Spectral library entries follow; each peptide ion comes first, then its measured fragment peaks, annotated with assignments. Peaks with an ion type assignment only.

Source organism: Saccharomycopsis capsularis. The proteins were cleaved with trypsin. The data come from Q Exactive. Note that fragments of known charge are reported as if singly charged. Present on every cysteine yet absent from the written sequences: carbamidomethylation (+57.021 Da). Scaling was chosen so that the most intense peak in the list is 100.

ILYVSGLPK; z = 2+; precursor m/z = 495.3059
129.102	29	y1-H2O
130.086	20	y1-NH3
136.075	61	imm(Y)
147.112	26	y1
187.106	4	internal-VS
199.179	100	a2
226.118	5	internal-VSG-H2O
226.153	12	y2-H2O
227.174	27	b2
244.128	16	internal-VSG
244.164	74	y2
357.210	3	internal-VSGL
390.235	3	b3
414.269	5	y4
501.298	12	y5
600.363	10	y6
763.431	48	y7
876.514	5	y8
Probability correct: 99%

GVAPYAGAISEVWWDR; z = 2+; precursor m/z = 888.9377
129.102	55	a2
136.075	88	imm(Y)
141.101	12	internal-AP-CO
143.116	10	internal-VA-CO
157.096	45	b2
159.091	11	imm(W)
169.096	27	internal-AP
171.112	7	internal-VA
173.128	8	internal-IS-CO
175.118	44	y1
183.112	15	internal-IS-H2O
201.122	18	internal-IS
228.133	28	b3
229.117	8	internal-EV
233.127	100	internal-PY-CO
261.121	58	internal-PY
290.145	10	y2
325.185	7	b4
332.159	38	internal-APY
389.180	12	internal-PYAG
403.196	7	internal-APYA
460.214	17	internal-PYAGA
476.220	19	y3
536.758	7	y8-H2O^2+
573.295	8	internal-PYAGAI
662.297	30	y4
761.362	15	y5
775.360	16	y13^2+
977.441	66	y7
1090.521	47	y8
1161.554	18	y9
1218.583	37	y10
1289.615	51	y11
Probability correct: 99%

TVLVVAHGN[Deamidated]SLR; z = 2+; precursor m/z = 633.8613
110.071	22	imm(H)
112.087	2	imm(R-NH3)
158.092	2	y1-NH3
171.112	4	internal-VA
171.148	3	internal-VV-CO
173.128	84	a2
175.118	20	y1
183.113	6	b2-H2O
185.164	20	internal-VL-CO
195.088	3	internal-HG
199.143	2	internal-VV
201.123	100	b2
213.160	20	internal-VL
312.227	4	internal-VLV
314.206	57	b3
375.234	28	y3
385.280	4	a4
395.263	4	b4-H2O
413.275	14	b4
494.332	4	b5-H2O
547.282	24	y5
684.340	63	y6
755.377	68	y7
854.445	79	y8
953.513	39	y9
1066.599	41	y10
Probability correct: 98%